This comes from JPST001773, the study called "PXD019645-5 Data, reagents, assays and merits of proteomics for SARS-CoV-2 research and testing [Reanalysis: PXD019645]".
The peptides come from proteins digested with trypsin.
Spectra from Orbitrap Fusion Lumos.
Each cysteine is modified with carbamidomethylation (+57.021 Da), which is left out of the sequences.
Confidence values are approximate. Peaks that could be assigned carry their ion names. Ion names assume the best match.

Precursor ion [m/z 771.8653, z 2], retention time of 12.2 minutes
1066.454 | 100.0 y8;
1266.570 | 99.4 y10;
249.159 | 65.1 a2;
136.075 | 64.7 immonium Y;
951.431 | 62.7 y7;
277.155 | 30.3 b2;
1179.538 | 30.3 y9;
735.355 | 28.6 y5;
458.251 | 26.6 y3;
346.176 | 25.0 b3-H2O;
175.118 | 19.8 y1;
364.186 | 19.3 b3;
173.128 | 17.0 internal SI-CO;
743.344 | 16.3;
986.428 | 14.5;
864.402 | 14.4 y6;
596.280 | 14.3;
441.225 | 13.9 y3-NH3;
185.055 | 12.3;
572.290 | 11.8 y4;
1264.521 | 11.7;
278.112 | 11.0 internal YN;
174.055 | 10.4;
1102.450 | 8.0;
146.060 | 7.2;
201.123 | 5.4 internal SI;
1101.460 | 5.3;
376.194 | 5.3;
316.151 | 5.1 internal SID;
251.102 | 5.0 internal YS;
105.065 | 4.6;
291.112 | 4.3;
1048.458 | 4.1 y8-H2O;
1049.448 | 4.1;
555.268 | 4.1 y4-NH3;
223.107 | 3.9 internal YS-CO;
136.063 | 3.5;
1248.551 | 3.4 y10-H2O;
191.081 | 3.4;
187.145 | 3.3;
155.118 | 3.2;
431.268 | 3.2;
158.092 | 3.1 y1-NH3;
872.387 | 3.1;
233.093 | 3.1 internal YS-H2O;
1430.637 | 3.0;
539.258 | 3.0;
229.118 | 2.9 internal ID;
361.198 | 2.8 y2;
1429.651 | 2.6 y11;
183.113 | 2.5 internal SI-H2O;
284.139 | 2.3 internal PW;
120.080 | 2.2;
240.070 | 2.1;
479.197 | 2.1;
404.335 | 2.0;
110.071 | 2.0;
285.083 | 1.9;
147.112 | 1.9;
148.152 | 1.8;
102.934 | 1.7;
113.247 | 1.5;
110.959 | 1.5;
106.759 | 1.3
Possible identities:
* LYSIDSEYNPWR, probability 0.99
Modifications: none; Elemental formula: C71H99N17O22; Monoisotopic mass: 1541.7151 Da; Share of listed intensity explained: 81%; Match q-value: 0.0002; Order not shown by the fragments: none